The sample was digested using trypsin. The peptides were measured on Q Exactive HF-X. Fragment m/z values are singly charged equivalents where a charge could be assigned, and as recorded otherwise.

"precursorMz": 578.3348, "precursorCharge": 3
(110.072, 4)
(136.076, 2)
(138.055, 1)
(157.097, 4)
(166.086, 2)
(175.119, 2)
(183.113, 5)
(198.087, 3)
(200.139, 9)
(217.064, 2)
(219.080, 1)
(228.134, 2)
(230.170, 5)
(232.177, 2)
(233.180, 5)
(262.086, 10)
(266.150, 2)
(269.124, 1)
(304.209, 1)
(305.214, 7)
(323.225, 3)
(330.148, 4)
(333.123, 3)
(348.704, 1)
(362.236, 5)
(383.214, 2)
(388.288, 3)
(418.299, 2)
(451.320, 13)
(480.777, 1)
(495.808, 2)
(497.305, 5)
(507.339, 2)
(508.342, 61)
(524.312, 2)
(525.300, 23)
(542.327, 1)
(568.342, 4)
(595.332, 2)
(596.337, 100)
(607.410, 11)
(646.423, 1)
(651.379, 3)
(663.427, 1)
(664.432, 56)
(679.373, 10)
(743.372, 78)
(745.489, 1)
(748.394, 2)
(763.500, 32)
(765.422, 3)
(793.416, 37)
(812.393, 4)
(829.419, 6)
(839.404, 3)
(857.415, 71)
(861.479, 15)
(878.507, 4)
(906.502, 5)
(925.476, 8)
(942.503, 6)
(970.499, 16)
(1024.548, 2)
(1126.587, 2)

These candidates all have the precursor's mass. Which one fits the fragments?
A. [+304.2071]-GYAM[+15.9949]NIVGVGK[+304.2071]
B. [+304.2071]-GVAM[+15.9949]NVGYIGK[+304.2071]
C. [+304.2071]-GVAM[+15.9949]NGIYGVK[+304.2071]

Chosen: A ([+304.2071]-GYAM[+15.9949]NIVGVGK[+304.2071]). b and y ions matched in the spectrum: 13 for A, 5 for B and 7 for C.

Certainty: very strong, 99%
Annotation: {"596.337": "b(3)", "743.372": "b(4)", "857.415": "b(5)", "508.342": "y(2)", "664.432": "y(4)", "793.416": "b(5)-CH4SO", "763.500": "y(5)", "525.300": "b(2)", "970.499": "b(6)", "451.320": "y(1)", "607.410": "y(3)", "262.086": "internal M[+15.9949]N", "679.373": "b(4)-CH4SO", "200.139": "internal NI-CO", "305.214": "cleaved tag", "942.503": "a(6)", "829.419": "a(5)", "362.236": "b(1)", "906.502": "b(6)-CH4SO", "497.305": "a(2)", "568.342": "a(3)", "157.097": "internal VG", "333.123": "internal AM[+15.9949]N", "839.404": "b(5)-H2O", "136.076": "immonium Y", "228.134": "internal NI", "1126.587": "b(8)", "219.080": "internal AM[+15.9949]", "646.423": "y(4)-H2O", "304.209": "y(3)^2"}